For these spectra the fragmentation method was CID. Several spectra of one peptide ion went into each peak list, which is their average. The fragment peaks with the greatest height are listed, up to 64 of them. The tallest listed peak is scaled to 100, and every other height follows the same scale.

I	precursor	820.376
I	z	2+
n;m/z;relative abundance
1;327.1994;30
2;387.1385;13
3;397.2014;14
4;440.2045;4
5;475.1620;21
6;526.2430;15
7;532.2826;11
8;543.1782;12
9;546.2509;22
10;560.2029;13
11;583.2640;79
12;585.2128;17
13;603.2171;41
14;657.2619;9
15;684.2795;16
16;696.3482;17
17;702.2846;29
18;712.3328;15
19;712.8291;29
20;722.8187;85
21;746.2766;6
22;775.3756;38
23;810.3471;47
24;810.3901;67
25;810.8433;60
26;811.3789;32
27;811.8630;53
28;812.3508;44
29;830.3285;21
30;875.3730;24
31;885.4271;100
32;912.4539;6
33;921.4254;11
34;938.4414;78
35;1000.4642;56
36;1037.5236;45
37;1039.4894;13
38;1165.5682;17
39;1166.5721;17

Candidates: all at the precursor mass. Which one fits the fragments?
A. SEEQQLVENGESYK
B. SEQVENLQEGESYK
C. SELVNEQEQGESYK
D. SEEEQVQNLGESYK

Choice D, SEEEQVQNLGESYK. Counting the matched b and y ions gives 5 for A, 4 for B, 4 for C and 13 for D.

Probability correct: 0.99
Annotation:
- y5, 583.2640
- y8, 938.4414
- y7, 810.3901
- precursor-NH3++, 811.8630
- y9, 1037.5236
- precursor-NH3++ isotope, 812.3508
- b5, 603.2171
- b6, 702.2846
- b7, 830.3285
- b4, 475.1620
- y10 isotope, 1166.5721
- y10, 1165.5682
- b5-H2O, 585.2128
- y6, 696.3482
- b6-H2O, 684.2795
- y12++, 712.3328
- y4, 526.2430
- y3, 397.2014
- y8-NH3, 921.4254